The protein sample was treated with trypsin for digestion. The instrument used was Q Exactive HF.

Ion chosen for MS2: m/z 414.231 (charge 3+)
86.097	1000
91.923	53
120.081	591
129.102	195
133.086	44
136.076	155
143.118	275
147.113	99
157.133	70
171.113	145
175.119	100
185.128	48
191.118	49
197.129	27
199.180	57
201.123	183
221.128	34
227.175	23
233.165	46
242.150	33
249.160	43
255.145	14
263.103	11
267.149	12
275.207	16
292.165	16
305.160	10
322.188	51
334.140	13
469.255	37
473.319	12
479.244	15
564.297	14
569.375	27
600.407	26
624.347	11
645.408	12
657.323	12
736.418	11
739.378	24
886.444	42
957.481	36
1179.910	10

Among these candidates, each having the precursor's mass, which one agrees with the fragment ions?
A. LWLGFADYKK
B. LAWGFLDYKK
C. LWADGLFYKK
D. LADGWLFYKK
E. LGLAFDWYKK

E.

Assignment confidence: 99%
Labelled peaks: 86.097 Imm-L/I, 120.081 Imm-F, 129.102 y1-H2O+, 136.076 Imm-Y, 143.118 a2+, 147.113 y1+, 157.133 internal LA-CO, 171.113 b2+, 185.128 internal LA, 242.150 internal GLA, 263.103 internal FD, 275.207 y2+, 292.165 internal YK, 334.140 internal AFD, 479.244 y7++, 564.297 y9++, 624.347 y4+, 739.378 y5+, 886.444 y6+, 957.481 y7+